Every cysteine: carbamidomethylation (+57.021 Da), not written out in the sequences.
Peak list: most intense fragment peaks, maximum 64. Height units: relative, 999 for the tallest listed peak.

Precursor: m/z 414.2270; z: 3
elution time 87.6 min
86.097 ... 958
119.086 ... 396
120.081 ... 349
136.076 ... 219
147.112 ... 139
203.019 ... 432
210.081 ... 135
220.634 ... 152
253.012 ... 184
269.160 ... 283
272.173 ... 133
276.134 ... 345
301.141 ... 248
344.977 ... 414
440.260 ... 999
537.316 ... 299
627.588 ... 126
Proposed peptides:
1) FQLSDIPPAPR: 0.90
Mods: none
Molecular formula: C57H89N15O16
Theoretical neutral mass: 1239.6612 Da
Mass error: -1.6 ppm
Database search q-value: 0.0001
Protein: Chaperone protein DnaK (dnaK, A0ABN3ZBE7)
Position in protein: 427-437
Measured neutral mass: 1239.659 Da
Order not shown by the fragments: F1-Q2, L3-I6, P8-A9, P10-R11
Ion assignments: 272.173: y2; 440.260: y4; 220.634: y4++; 537.316: y5; 269.160: y5++; 276.134: b2; 86.097: imm L/I; 120.081: imm F

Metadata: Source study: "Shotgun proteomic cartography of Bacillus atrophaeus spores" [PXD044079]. This one is from Bacillus atrophaeus ATCC 9372. Sample conditions: strain: ATCC 9372; material: spores; extract: SDS-PAGE single band, trypsin digest. The sample was digested using trypsin. The measurements were made on Q Exactive HF.